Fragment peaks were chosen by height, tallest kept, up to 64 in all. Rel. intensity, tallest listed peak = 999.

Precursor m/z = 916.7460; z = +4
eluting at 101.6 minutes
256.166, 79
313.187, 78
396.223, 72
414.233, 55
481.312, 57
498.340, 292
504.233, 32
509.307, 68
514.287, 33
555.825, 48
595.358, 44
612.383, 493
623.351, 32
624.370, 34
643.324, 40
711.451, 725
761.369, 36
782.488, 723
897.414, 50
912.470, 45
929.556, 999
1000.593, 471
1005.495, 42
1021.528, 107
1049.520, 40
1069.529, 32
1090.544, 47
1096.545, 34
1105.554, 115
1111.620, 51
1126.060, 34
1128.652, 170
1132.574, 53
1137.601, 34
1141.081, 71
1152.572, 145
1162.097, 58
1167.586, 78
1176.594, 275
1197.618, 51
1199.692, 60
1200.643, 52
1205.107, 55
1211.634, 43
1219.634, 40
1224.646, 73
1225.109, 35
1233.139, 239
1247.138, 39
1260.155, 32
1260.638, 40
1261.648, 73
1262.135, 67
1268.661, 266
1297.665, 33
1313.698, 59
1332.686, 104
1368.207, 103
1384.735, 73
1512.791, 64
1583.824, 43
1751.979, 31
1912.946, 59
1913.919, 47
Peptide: [+43.0058]-VIGTLEEVHMPQNGINHPGITALAQAFAVNPLLR (99%)
Mods: carbamylation on the N-terminus
Chemical formula: C163H263N47O47S
Calculated mass: 3662.9355 Da
Precursor mass error: +5.3 ppm
Intensity explained: 80%
Source protein: Ran GTPase-activating protein 1 (RANGAP1, P46060)
Taxon: Homo sapiens
Measured neutral mass: 3662.955 Da
Order not fixed by the main ion series: V1-I2, L5-H9, P11-H17, G19-I20, P31-R34
Marked peaks: b2+ 256.166, b3+ 313.187, b4-H2O+ 396.223, b4+ 414.233, y4-NH3+ 481.312, y4+ 498.340, b5-H2O+ 509.307, y5-NH3+ 595.358, y5+ 612.383, y6+ 711.451, y7+ 782.488, b26+++ 912.470, y8+ 929.556, y9+ 1000.593, b18++ 1005.495, b9+ 1021.528, b20++ 1090.544, y10-NH3+ 1111.620, y10+ 1128.652, b21++ 1141.081, b10+ 1152.572, b22-H2O++ 1167.586, b22++ 1176.594, y11+ 1199.692, b23++ 1233.139, b24++ 1268.661, y25-NH3++ 1313.698, b25++ 1332.686, b26++ 1368.207, b30++ 1583.824, b17+ 1912.946

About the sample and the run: The sample comes from Homo sapiens. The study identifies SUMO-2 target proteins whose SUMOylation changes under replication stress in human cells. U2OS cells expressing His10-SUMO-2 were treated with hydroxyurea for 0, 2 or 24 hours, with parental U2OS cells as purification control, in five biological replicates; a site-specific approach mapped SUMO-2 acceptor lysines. Sample conditions: strain: U2OS; treatment: untreated; time: 0 h; extract: His10-SUMO-2 conjugate purification (denaturing). Peptides were generated by digestion with trypsin. The technique used to fragment the peptides was HCD.